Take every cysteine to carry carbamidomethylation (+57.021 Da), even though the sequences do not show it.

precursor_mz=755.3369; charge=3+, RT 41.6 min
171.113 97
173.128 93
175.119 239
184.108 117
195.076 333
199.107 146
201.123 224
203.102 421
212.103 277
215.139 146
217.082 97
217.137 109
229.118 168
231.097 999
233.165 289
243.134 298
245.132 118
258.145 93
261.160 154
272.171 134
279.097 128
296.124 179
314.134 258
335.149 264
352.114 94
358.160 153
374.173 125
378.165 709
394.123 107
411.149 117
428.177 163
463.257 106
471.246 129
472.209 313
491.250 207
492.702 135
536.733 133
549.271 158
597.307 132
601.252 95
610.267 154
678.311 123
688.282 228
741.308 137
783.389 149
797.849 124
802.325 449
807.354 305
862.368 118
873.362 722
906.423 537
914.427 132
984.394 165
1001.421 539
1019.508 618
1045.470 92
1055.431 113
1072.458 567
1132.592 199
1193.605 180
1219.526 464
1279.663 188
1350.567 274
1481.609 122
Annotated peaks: 171.113 is PT-CO internal; 175.119 is y1; 184.108 is a2; 195.076 is b2-NH3; 199.107 is PT internal; 201.123 is DI-CO internal; 212.103 is b2; 215.139 is IE-CO internal; 217.082 is TD internal; 217.137 is LM-CO internal; 229.118 is DI internal; 243.134 is IE internal; 245.132 is LM internal; 296.124 is b3-NH3; 314.134 is PTD internal; 335.149 is y2; 358.160 is DIE internal; 374.173 is ELM internal; 411.149 is b4-NH3; 428.177 is b4; 471.246 is DIEL internal; 472.209 is y3; 492.702 is y8-NH3++; 536.733 is y9++; 601.252 is y4; 610.267 is y10++; 688.282 is y5; 741.308 is y12++; 783.389 is b7; 797.849 is y13++; 802.325 is y6; 862.368 is y14++; 873.362 is y7; 914.427 is b8; 984.394 is y8-NH3; 1001.421 is y8; 1045.470 is b9; 1055.431 is y9-NH3; 1072.458 is y9; 1219.526 is y10; 1350.567 is y11; 1481.609 is y12
Sequence: NPTDIELMMFAQANSEHCR (confident)
PTMs: only the fixed ones
Precursor mass error: +3.0 ppm
Intensity explained: 60%
Cleavages seen: 16 of 18
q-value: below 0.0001
From protein: Phosphoribosylformylglycinamidine synthase (purL, B6EH08)
Location: 201-219
Taxon: Aliivibrio salmonicida
Stretches of unproven order: N1-P2, T3-D4

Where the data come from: Species of origin: Aliivibrio salmonicida LFI1238. Cultures in minimal medium with 1% beta-chitin harvested at mid-exponential phase; supernatant, pellet and chitin-bound fractions; BugBuster lysis, TCA precipitation, short SDS-gel cleanup, in-gel trypsin digestion, C18 ZipTip; label-free LC-MS/MS on Q Exactive. Cleavage enzyme: trypsin. MS/MS on Q Exactive, fragmentation by HCD.